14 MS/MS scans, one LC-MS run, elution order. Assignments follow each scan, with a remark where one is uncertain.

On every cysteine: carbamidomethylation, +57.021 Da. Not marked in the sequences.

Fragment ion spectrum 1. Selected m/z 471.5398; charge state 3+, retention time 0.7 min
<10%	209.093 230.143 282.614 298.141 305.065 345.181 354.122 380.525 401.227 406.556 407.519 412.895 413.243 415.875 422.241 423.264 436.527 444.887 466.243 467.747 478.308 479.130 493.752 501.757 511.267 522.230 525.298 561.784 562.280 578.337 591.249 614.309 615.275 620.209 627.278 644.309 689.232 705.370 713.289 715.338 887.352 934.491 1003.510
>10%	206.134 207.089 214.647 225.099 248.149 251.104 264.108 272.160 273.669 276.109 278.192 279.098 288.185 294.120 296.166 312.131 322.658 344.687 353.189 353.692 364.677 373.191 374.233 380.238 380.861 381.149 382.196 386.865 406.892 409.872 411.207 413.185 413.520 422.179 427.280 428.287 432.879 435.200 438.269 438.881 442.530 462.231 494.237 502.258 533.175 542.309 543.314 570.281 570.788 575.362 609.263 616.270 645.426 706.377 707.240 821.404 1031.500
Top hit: SSHS(+79.97)LDYDK(+4.03)DR(+6.02) [firm]
PTMs: phosphorylation on S4, a SILAC label on K9 and a heavy SILAC label on R11; Formula: C48[13C]6H80[2H]4N17O25P; Calculated mass: 1411.6014 Da; Protein's organism: Homo sapiens
Fragment annotation: 296.166 y2, 428.287 y3, 214.647 y3(2+), 543.314 y4, 272.160 y4(2+), 706.377 y5, 353.692 y5(2+), 821.404 y6, 411.207 y6(2+), 934.491 y7, 467.747 y7(2+), 413.520 y9(3+), 442.530 y10(3+), 312.131 b3, 479.130 b4, 707.240 b6, 354.122 b6(2+), 206.134 y3-NH3(2+), 525.298 y4-H2O, 344.687 y5-H2O(2+), 345.181 y5-NH3(2+), 1003.510 y8-H3PO4, 502.258 y8-H3PO4(2+), 570.788 y9-H3PO4(2+), 614.309 y10-H3PO4(2+), 294.120 b3-H2O, 381.149 b4-H3PO4, 494.237 b5-H3PO4, 609.263 b6-H3PO4, 689.232 b6-H2O, 887.352 b8-H3PO4, 438.881 precursor-H3PO4(3+), 207.089 internal SH-H2O, 225.099 internal SH, 251.104 internal DY-CO, 279.098 internal DY, 305.065 internal HS(+79.97), 533.175 internal HS(+79.97)LD

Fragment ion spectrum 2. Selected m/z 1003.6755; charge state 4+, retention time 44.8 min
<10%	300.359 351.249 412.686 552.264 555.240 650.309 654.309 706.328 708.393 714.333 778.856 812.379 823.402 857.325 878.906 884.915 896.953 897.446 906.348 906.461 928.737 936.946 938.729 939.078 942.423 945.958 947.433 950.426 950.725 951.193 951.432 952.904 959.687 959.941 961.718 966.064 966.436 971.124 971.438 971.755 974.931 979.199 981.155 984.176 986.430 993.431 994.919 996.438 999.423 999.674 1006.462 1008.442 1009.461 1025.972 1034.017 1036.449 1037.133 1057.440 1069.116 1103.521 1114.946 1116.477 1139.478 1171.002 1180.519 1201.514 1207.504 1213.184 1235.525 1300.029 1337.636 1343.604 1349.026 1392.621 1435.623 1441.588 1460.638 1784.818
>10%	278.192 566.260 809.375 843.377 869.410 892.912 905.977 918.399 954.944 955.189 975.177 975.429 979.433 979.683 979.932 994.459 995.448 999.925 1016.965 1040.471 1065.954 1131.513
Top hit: R(+6.02)SSEEVDGQHPAQEEVPES(+79.97)PQTSGPEAENR(+6.02)CGS(+79.97)PR(+6.02) [good]
PTMs: a heavy SILAC label on R1, phosphorylation on S19, a heavy SILAC label on R30, phosphorylation on S33 and a heavy SILAC label on R35; Formula: C135[13C]18H243N51O69P2S; Calculated mass: 4010.6873 Da; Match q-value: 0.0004; Protein's organism: Homo sapiens
Fragment annotation: 278.192 y2, 412.686 y6(2+), 809.375 b7, 994.459 b9, 1131.513 b10, 566.260 b10(2+), 650.309 b12(2+), 714.333 b13(2+), 778.856 b14(2+), 843.377 b15(2+), 1784.818 b16, 892.912 b16(2+), 1460.638 y26-H3PO4(2+), 1040.471 b19-H3PO4(2+), 1103.521 a10, 999.423 precursor-NH3(4+), 555.240 internal PAQEE, 654.309 internal PAQEEV, 999.674 precursor-NH3(4+) M+1, 999.925 precursor-NH3(4+) M+2

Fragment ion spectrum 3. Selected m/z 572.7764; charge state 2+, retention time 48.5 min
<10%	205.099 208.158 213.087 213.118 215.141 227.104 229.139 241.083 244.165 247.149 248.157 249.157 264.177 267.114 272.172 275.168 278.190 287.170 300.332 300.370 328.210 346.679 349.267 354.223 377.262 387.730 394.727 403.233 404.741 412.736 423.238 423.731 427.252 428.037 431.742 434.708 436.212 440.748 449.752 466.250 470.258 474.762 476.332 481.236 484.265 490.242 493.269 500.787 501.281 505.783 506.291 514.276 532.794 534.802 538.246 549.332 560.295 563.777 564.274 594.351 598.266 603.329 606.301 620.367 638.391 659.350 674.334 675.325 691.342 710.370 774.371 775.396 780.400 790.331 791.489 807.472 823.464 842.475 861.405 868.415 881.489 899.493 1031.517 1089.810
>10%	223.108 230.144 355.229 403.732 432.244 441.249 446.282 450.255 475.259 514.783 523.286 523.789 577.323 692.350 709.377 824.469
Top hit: R(+6.02)TLS(+79.97)MDK(+4.03)GF [firm]
PTMs: a heavy SILAC label on R1, phosphorylation on S4 and a SILAC label on K7; Formula: C39[13C]6H72[2H]4N13O17PS; Calculated mass: 1143.5393 Da; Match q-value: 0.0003; Protein's organism: Homo sapiens
Fragment annotation: 223.108 y2, 355.229 y3, 470.258 y4, 264.177 b2, 377.262 b3, 790.331 b6, 490.242 b8(2+), 205.099 y2-H2O, 247.149 b2-NH3, 446.282 b4-H3PO4, 577.323 b5-H3PO4, 692.350 b6-H3PO4, 346.679 b6-H3PO4(2+), 824.469 b7-H3PO4, 412.736 b7-H3PO4(2+), 881.489 b8-H3PO4, 441.249 b8-H3PO4(2+), 481.236 b8-H2O(2+), 349.267 a3, 523.789 precursor-H3PO4(2+), 563.777 precursor-H2O(2+), 564.274 precursor-NH3(2+), 215.141 internal TL, 248.157 internal DK(+4.03)

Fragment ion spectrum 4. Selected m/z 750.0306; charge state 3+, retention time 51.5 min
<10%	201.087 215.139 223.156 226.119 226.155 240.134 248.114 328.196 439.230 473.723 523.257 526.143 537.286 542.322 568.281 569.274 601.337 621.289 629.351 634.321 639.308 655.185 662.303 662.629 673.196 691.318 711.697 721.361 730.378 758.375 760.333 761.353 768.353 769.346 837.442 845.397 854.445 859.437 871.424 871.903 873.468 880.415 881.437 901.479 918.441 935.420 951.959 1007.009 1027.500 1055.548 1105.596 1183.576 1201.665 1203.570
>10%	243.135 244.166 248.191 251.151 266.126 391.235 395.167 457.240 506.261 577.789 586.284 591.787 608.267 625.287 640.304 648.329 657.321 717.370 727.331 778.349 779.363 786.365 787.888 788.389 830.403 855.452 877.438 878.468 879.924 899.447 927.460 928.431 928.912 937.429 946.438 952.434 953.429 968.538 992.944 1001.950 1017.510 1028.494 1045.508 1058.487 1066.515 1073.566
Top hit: HGAEPQASPAVHLPESPQS(+79.97)PK(+4.03) [firm]
PTMs: phosphorylation on S19 and a SILAC label on K21; Formula: C94H143[2H]4N28O34P; Calculated mass: 2247.0623 Da; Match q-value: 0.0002; Protein's organism: Homo sapiens
Fragment annotation: 248.191 y2, 640.304 y5, 727.331 y6, 953.429 y8, 1066.515 y9, 1203.570 y10, 927.460 y17(2+), 1027.500 y19(2+), 266.126 b3, 395.167 b4, 691.318 b7, 778.349 b8, 946.438 b10, 473.723 b10(2+), 1045.508 b11, 523.257 b11(2+), 591.787 b12(2+), 648.329 b13(2+), 542.322 y5-H3PO4, 629.351 y6-H3PO4, 855.452 y8-H3PO4, 935.420 y8-H2O, 968.538 y9-H3PO4, 1105.596 y10-H3PO4, 878.468 y17-H3PO4(2+), 248.114 b3-H2O, 760.333 b8-H2O, 928.431 b10-H2O, 951.959 b19-H3PO4(2+), 918.441 a10, 1017.510 a11, 717.370 precursor-H3PO4(3+), 201.087 internal AE, 223.156 internal HL-CO, 226.119 internal PQ, 251.151 internal HL

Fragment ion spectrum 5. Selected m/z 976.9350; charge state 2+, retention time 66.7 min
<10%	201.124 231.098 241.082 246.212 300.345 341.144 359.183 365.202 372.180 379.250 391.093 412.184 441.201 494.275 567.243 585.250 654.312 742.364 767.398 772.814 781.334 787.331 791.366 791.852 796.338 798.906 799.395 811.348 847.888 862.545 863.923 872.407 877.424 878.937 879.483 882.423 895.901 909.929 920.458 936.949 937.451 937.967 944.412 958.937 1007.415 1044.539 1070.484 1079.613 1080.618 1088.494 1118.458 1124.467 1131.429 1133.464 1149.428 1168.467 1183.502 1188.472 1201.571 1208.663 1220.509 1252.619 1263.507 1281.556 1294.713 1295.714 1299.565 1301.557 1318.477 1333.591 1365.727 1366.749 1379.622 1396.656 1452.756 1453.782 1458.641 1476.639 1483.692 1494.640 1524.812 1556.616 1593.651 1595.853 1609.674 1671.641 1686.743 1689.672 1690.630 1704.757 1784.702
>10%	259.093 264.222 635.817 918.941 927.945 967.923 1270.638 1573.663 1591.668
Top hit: EEISGS(+79.97)PER(+6.02)DICDDIK(+4.03) [good] / EEIS(+79.97)GSPER(+6.02)DICDDIK(+4.03) [speculative]
Too few site-determining ions to place the modification firmly.
PTMs: phosphorylation on S6, a heavy SILAC label on R9 and a SILAC label on K16; Formula: C69[13C]6H120[2H]4N21O35PS; Calculated mass: 1951.8479 Da; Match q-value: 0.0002; Protein's organism: Homo sapiens
Fragment annotation, assuming the first: 264.222 y2, 379.250 y3, 494.275 y4, 654.312 y5, 767.398 y6, 882.423 y7, 1044.539 y8, 1270.638 y10, 635.817 y10(2+), 1494.640 y12, 847.888 y14(2+), 259.093 b2, 372.180 b3, 1299.565 b11, 1689.672 b14, 246.212 y2-H2O, 1252.619 y10-H2O, 1396.656 y12-H3PO4, 1483.692 y13-H3PO4, 742.364 y13-H3PO4(2+), 798.906 y14-H3PO4(2+), 241.082 b2-H2O, 441.201 b4-H2O, 585.250 b6-H3PO4, 811.348 b8-H3PO4, 1088.494 b10-H3PO4, 1168.467 b10-H2O, 1201.571 b11-H3PO4, 1281.556 b11-H2O, 1476.639 b13-H3PO4, 1556.616 b13-H2O, 1591.668 b14-H3PO4, 1671.641 b14-H2O, 796.338 b14-H3PO4(2+), 1704.757 b15-H3PO4, 1784.702 b15-H2O, 231.098 a2, 927.945 precursor-H3PO4(2+), 967.923 precursor-H2O(2+), 201.124 internal IS, 391.093 internal CDD

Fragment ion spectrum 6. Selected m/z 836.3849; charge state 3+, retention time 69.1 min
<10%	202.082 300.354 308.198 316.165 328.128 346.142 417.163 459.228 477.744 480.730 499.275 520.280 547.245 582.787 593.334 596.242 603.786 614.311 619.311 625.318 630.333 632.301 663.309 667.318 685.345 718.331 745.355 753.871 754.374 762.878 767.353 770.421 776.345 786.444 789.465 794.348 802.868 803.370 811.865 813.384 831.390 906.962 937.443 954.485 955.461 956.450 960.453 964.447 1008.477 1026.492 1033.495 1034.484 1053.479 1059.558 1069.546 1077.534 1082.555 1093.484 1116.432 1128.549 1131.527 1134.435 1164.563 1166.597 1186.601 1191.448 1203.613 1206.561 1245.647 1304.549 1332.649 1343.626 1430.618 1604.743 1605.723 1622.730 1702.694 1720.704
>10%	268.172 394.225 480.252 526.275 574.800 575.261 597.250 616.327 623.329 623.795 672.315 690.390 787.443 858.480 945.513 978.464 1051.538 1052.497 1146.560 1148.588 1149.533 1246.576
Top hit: SR(+6.02)S(+79.97)PT(+79.97)PPSSAGLGSNSAPPIPDSR(+6.02) [fair] / S(+79.97)R(+6.02)SPT(+79.97)PPSSAGLGSNSAPPIPDSR(+6.02) [speculative] / S(+79.97)R(+6.02)S(+79.97)PTPPSSAGLGSNSAPPIPDSR(+6.02) [speculative]
Too few site-determining ions to place the modification firmly.
Protein's organism: Homo sapiens
Fragment annotation, assuming the first: 268.172 y2, 480.252 y4, 593.334 y5, 690.390 y6, 787.443 y7, 394.225 y7(2+), 858.480 y8, 945.513 y9, 1059.558 y10, 1203.613 y12, 906.962 y19(2+), 417.163 b3, 1134.435 b10, 1191.448 b11, 596.242 b11(2+), 1304.549 b12, 1720.704 b17, 770.421 y7-NH3, 597.250 b5-H3PO4, 1116.432 b10-H2O, 1093.484 b11-H3PO4, 547.245 b11-H3PO4(2+), 1206.561 b12-H3PO4, 603.786 b12-H3PO4(2+), 632.301 b13-H3PO4(2+), 776.345 b16-H3PO4(2+), 1622.730 b17-H3PO4, 1702.694 b17-H2O, 811.865 b17-H3PO4(2+), 202.082 internal SN, 308.198 internal PPI, 520.280 internal PPIPD

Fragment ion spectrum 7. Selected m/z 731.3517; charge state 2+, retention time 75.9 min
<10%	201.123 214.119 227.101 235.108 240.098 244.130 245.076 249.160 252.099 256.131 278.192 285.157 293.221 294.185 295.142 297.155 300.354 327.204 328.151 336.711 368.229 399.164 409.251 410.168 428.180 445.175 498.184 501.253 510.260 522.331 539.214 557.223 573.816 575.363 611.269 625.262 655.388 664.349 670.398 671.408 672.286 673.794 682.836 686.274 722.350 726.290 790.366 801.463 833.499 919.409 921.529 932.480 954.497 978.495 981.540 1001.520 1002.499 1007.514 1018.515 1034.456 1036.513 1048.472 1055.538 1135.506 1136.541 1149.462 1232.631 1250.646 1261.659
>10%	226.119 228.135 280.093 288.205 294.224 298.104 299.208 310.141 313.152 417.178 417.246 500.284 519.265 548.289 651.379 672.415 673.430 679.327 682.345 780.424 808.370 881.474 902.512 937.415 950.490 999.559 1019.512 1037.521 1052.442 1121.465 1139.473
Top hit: LGGVSS(+79.97)TEELDIR(+6.02) [firm]
PTMs: phosphorylation on S6 and a heavy SILAC label on R13; Formula: C51[13C]6H99N16O26P; Calculated mass: 1460.6855 Da; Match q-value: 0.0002; Protein's organism: Homo sapiens
Fragment annotation: 294.224 y2, 409.251 y3, 522.331 y4, 651.379 y5, 780.424 y6, 881.474 y7, 1048.472 y8, 1135.506 y9, 228.135 b3, 327.204 b4, 950.490 y8-H3PO4, 1037.521 y9-H3PO4, 519.265 y9-H3PO4(2+), 1250.646 y12-H3PO4, 299.208 a4, 722.350 precursor-H2O(2+), 214.119 internal GGV, 226.119 internal GVS-H2O, 244.130 internal GVS

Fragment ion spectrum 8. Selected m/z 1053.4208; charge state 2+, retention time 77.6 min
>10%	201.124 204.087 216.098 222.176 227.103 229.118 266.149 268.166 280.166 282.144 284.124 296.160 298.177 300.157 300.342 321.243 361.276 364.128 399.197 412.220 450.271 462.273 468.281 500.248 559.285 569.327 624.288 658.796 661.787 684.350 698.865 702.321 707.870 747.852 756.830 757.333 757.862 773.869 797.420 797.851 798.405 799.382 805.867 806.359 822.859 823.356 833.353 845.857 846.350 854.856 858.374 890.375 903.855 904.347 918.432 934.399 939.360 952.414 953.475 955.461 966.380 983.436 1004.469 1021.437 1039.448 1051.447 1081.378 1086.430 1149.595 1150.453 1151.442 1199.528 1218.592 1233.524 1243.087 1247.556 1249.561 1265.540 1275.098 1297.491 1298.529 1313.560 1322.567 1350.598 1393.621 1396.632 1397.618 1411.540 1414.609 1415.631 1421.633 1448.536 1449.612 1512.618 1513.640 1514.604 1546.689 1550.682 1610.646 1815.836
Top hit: EVAPVTNFS(+79.97)DS(+79.97)DDTM(+15.99)VAK(+4.03) [firm]
PTMs: phosphorylation on S9, phosphorylation on S11, oxidation on M15 and a SILAC label on K18; Formula: C81H126[2H]4N20O39P2S; Calculated mass: 2104.8251 Da; Protein's organism: Homo sapiens
Fragment annotation: 222.176 y2, 321.243 y3, 468.281 y4, 569.327 y5, 684.350 y6, 799.382 y7, 966.380 y8, 903.855 y15(2+), 939.360 y16(2+), 229.118 b2, 300.157 b3, 450.271 y4-H2O, 983.436 y9-H3PO4, 1297.491 y11-H3PO4, 1411.540 y12-H3PO4, 854.856 y15-H3PO4(2+), 890.375 y16-H3PO4(2+), 282.144 b3-H2O, 201.124 a2, 268.166 internal VAP, 280.166 internal PVT-H2O, 298.177 internal PVT, 412.220 internal PVTN, 559.285 internal PVTNF

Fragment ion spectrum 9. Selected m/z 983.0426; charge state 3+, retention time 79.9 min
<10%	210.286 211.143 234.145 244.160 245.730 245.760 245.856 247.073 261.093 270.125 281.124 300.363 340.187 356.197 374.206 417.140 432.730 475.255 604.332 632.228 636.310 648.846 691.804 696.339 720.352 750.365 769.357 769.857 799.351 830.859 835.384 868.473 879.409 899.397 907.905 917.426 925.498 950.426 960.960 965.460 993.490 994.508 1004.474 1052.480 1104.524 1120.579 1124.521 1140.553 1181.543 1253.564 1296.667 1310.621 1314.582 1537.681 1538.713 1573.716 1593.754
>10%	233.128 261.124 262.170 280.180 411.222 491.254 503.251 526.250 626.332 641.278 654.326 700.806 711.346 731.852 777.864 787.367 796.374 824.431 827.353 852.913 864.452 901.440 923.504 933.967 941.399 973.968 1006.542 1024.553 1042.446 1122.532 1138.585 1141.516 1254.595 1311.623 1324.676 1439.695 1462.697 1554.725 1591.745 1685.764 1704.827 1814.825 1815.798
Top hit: LPQQDHT(+79.97)TTT(+79.97)DS(+79.97)EMEEPYLQESK [speculative] / LPQQDHTT(+79.97)TT(+79.97)DS(+79.97)EMEEPYLQESK [speculative] / LPQQDHT(+79.97)T(+79.97)TTDS(+79.97)EMEEPYLQESK [speculative] / LPQQDHT(+79.97)TT(+79.97)TDS(+79.97)EMEEPYLQESK [speculative]
Too few site-determining ions to place the modification firmly.
Fragment annotation, assuming the first: 234.145 y2, 491.254 y4, 604.332 y5, 864.452 y7, 432.730 y7(2+), 993.490 y8, 1122.532 y9, 1253.564 y10, 691.804 y11(2+), 211.143 b2, 750.365 y6-NH3, 1104.524 y9-H2O, 1004.474 b9-H3PO4

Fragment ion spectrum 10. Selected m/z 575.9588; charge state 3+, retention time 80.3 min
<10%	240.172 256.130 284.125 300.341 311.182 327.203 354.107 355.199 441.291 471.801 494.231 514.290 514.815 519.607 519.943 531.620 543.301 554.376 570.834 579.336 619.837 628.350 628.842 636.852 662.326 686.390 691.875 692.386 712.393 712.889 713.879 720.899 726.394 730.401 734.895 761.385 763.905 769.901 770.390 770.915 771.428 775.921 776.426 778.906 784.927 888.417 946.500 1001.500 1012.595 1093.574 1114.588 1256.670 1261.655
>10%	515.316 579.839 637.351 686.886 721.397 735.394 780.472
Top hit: SVS(+79.97)VDESR(+6.02)PELIFR(+6.02) [good]
PTMs: phosphorylation on S3, a heavy SILAC label on R8 and a heavy SILAC label on R14; Formula: C59[13C]12H117N20O27P; Calculated mass: 1724.8537 Da; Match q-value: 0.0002; Protein's organism: Homo sapiens
Fragment annotation: 441.291 y3, 554.376 y4, 780.472 y6, 471.801 y7(2+), 515.316 y8(2+), 579.839 y9(2+), 637.351 y10(2+), 686.886 y11(2+), 770.390 y12(2+), 354.107 b3, 311.182 y2-NH3, 1012.595 y8-NH3, 570.834 y9-H2O(2+), 1256.670 y10-NH3, 628.350 y10-H2O(2+), 628.842 y10-NH3(2+), 721.397 y12-H3PO4(2+), 761.385 y12-H2O(2+), 256.130 b3-H3PO4, 355.199 b4-H3PO4, 543.301 precursor-H3PO4(3+), 494.231 internal DESR(+6.02)

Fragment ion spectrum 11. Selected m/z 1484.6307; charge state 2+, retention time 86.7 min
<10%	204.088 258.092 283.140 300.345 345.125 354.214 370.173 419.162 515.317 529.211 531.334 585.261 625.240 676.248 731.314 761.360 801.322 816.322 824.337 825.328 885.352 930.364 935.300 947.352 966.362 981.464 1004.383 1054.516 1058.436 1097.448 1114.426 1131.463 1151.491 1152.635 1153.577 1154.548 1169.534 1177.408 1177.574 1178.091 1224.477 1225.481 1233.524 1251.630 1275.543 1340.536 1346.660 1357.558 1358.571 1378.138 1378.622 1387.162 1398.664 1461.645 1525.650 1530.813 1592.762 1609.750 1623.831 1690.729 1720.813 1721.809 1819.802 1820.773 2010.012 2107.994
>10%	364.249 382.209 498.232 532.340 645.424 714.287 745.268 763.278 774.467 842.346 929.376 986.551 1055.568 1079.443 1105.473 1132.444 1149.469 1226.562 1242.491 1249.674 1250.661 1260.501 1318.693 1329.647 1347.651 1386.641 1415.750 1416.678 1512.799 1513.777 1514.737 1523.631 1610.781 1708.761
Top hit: MAESPCSPSGQQPPS(+79.97)PPS(+79.97)PDELPANVK(+4.03) [firm]
PTMs: phosphorylation on S15, phosphorylation on S18 and a SILAC label on K27; Formula: C118H184[2H]4N32O49P2S2; Calculated mass: 2967.2371 Da; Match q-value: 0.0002; Protein's organism: Homo sapiens
Fragment annotation: 364.249 y3, 532.340 y5, 645.424 y6, 774.467 y7, 986.551 y9, 1347.651 y12, 1708.761 y15, 1275.543 y23(2+), 419.162 b4, 676.248 b6, 763.278 b7, 947.352 b9, 1004.383 b10, 1132.444 b11, 1260.501 b12, 1357.558 b13, 515.317 y5-NH3, 1055.568 y10-H3PO4, 1152.635 y11-H3PO4, 1249.674 y12-H3PO4, 1329.647 y12-H2O, 1416.678 y13-H3PO4, 1610.781 y15-H3PO4, 1690.729 y15-H2O, 1819.802 y16-NH3, 2107.994 y20-H3PO4, 1054.516 y20-H3PO4(2+), 1226.562 y23-H3PO4(2+), 745.268 b7-H2O, 1114.426 b11-H2O, 1242.491 b12-H2O, 1340.536 b13-NH3, 1523.631 b15-H3PO4, 258.092 internal PC, 283.140 internal PAN, 345.125 internal SPC, 370.173 internal PSGQ, 382.209 internal PANV, 498.232 internal PSGQQ, 529.211 internal PCSPS, 1358.571 b13 M+1

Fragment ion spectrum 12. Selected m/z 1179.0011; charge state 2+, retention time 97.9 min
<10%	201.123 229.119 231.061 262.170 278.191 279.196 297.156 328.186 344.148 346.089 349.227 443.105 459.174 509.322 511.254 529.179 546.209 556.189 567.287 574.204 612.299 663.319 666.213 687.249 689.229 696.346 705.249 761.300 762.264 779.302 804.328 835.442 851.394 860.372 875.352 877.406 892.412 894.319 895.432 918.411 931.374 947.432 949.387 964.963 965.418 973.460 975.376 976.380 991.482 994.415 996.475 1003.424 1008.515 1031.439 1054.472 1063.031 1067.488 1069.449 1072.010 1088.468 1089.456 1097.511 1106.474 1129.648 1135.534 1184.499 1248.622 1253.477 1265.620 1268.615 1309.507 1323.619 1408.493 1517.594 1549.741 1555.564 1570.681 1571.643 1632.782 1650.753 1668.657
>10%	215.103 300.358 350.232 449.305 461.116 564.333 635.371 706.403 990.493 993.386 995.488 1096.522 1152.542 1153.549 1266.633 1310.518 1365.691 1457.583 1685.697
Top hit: DVIS(+79.97)NTS(+79.97)DVIGTCEAADVAQK(+4.03) [fair] / DVISNT(+79.97)S(+79.97)DVIGTCEAADVAQK(+4.03) [speculative]
Too few site-determining ions to place the modification firmly.
Protein's organism: Homo sapiens
Fragment annotation, assuming the first: 279.196 y2, 350.232 y3, 449.305 y4, 564.333 y5, 635.371 y6, 706.403 y7, 835.442 y8, 995.488 y9, 1096.522 y10, 1153.549 y11, 1266.633 y12, 1365.691 y13, 215.103 b2, 328.186 b3, 262.170 y2-NH3, 1135.534 y11-H2O, 1248.622 y12-H2O, 1549.741 y15-H3PO4, 511.254 b5-H3PO4, 612.299 b6-H3PO4, 779.302 b7-H3PO4, 894.319 b8-H3PO4, 993.386 b9-H3PO4, 1106.474 b10-H3PO4

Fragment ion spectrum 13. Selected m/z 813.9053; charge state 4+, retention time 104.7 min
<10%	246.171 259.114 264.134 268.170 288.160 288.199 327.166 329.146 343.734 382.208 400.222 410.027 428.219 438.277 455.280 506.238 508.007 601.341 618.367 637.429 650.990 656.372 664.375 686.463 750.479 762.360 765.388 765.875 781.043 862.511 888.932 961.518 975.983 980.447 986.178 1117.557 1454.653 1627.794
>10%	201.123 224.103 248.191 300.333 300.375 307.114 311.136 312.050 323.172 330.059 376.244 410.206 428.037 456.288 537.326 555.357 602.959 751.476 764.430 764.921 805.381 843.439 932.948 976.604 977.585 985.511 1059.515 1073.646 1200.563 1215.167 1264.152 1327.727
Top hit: SISGPSVGVMEMR(+6.02)S(+79.97)PLLAGGS(+79.97)PPQPVVPAHK(+4.03) [fair] / SISGPS(+79.97)VGVMEMR(+6.02)SPLLAGGS(+79.97)PPQPVVPAHK(+4.03) [speculative]
Too few site-determining ions to place the modification firmly.
Protein's organism: Homo sapiens
Fragment annotation, assuming the first: 288.199 y2, 456.288 y4, 555.357 y5, 751.476 y7, 376.244 y7(2+), 1073.646 y10, 537.326 y10(2+), 201.123 b2, 288.160 b3, 438.277 y4-H2O, 862.511 y8-NH3, 664.375 y14-H3PO4(2+), 1264.152 y24-H3PO4(2+), 327.166 b4-H2O, 323.172 internal PPQ, 329.146 internal SGPS, 618.367 internal PPQPVV

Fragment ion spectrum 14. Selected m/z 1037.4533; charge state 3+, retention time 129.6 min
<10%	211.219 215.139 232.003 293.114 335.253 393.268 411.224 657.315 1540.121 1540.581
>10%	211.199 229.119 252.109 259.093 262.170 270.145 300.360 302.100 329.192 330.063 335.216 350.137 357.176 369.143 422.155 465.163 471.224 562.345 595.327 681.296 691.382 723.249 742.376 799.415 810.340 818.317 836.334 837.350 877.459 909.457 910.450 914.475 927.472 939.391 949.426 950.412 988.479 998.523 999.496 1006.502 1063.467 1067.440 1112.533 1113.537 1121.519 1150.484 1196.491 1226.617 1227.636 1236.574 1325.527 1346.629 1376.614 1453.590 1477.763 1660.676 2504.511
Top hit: DGEYEELLNSSSIS(+79.97)S(+79.97)LLDAQGFSDLEK(+4.03) [speculative] / DGEYEELLNSSS(+79.97)IS(+79.97)SLLDAQGFSDLEK(+4.03) [speculative] / DGEYEELLNSSS(+79.97)ISS(+79.97)LLDAQGFSDLEK(+4.03) [speculative] / DGEYEELLNSS(+79.97)SIS(+79.97)SLLDAQGFSDLEK(+4.03) [speculative]
Too few site-determining ions to place the modification firmly.
Fragment annotation, assuming the first: 393.268 y3, 595.327 y5, 799.415 y7, 927.472 y8, 998.523 y9, 1113.537 y10, 1226.617 y11, 837.350 y14(2+), 302.100 b3, 465.163 b4, 723.249 b6, 836.334 b7, 949.426 b8, 1063.467 b9, 1150.484 b10, 262.170 y2-H2O, 909.457 y8-H2O, 910.450 y8-NH3, 818.317 b7-H2O, 229.119 internal LD, 259.093 internal EE, 293.114 internal EY, 350.137 internal GEY, 422.155 internal EYE

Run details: The sample under study is from Homo sapiens. Recorded for this sample: strain: Jurkat (CD22BBz CAR clone) co-incubated with NALM6; material: cells; time: 15 min co-incubation; extract: phosphopeptides (TiO2 and Fe-NTA enrichment); fraction: high pH fraction 6. Protein digestion was performed with trypsin. Peptides were fragmented with HCD and the spectra were recorded on Q Exactive HF-X.